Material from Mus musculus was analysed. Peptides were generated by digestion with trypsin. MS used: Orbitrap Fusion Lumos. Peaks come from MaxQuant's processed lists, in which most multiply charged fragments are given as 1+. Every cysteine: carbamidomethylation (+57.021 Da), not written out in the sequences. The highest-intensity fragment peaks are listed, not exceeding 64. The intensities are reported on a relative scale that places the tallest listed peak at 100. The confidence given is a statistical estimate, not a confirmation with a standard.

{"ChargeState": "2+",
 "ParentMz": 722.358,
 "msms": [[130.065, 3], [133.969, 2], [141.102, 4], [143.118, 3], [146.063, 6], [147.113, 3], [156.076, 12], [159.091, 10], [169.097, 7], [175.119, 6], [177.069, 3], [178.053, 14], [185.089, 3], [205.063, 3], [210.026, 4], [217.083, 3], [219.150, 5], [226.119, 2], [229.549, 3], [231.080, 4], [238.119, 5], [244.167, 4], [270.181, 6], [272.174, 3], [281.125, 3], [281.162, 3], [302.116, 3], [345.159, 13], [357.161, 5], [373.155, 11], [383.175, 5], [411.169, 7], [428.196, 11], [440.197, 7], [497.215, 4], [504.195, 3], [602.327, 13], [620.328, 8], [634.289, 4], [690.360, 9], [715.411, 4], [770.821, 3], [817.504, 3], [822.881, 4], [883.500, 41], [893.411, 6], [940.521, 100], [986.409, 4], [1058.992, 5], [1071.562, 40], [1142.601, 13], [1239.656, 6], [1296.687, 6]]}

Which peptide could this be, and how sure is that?
M(ox)GPAMGPALGAGIER
Confidence in the match: 99%

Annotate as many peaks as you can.
141.102 internal PA-CO; 169.097 internal PA; 175.119 y1; 177.069 a2; 205.063 b2; 226.119 internal GPA; 238.119 b3-CH4SO; 302.116 b3; 345.159 a4; 357.161 internal GPAM; 373.155 b4; 440.197 b5-CH4SO; 497.215 b6-CH4SO; 504.195 b5; 602.327 y6; 620.328 y13++; 690.360 precursor-CH4SO++; 715.411 y7; 883.500 y9; 940.521 y10; 1071.562 y11; 1142.601 y12; 1239.656 y13; 1296.687 y14

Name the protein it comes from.
Heterogeneous nuclear ribonucleoprotein M (Hnrnpm, Q9D0E1), residues 591 to 605.